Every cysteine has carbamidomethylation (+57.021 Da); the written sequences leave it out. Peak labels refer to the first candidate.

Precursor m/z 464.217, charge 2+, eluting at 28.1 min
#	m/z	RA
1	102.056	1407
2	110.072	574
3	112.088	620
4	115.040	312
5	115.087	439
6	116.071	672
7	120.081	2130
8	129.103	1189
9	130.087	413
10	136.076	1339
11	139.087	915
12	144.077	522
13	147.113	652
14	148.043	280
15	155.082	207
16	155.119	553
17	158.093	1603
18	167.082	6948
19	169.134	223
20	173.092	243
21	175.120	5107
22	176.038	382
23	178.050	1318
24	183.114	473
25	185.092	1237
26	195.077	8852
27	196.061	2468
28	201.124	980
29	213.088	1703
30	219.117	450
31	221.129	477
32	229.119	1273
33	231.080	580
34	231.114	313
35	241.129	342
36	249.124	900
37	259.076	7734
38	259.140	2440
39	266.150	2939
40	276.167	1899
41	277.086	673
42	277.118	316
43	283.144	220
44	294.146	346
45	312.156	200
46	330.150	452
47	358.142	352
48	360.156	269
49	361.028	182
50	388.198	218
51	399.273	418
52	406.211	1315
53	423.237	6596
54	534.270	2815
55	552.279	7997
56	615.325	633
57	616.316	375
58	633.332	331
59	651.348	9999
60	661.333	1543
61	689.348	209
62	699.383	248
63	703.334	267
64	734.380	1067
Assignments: [(102.06, "a1"), (112.09, "imm R-17"), (120.08, "imm F"), (158.09, "y1-17"), (175.12, "y1"), (201.12, "internal VE-28"), (213.09, "b2-64"), (221.13, "internal FT-28"), (229.12, "internal VE"), (231.11, "internal FT-18"), (249.12, "internal FT"), (259.08, "b2-18"), (259.14, "y2-17"), (276.17, "y2"), (277.09, "b2"), (277.12, "internal EF"), (312.16, "b3-64"), (358.14, "b3-18"), (406.21, "y3-17"), (423.24, "y3"), (534.27, "y4-18"), (552.28, "y4"), (633.33, "y5-18"), (651.35, "y5"), (734.38, "y6-64")]
ID: EM[+15.9949]VEFTR (99%)
Modifications: oxidation on M2 | Molecular formula: C39H62N10O14S | Theoretical neutral mass: 926.4168 Da | Backbone bonds with an ion: 5 of 6

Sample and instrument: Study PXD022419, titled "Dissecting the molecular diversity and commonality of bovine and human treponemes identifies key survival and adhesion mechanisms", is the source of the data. The sample: material: cell pellet. Proteins were cut into peptides with trypsin. Run on Q Exactive.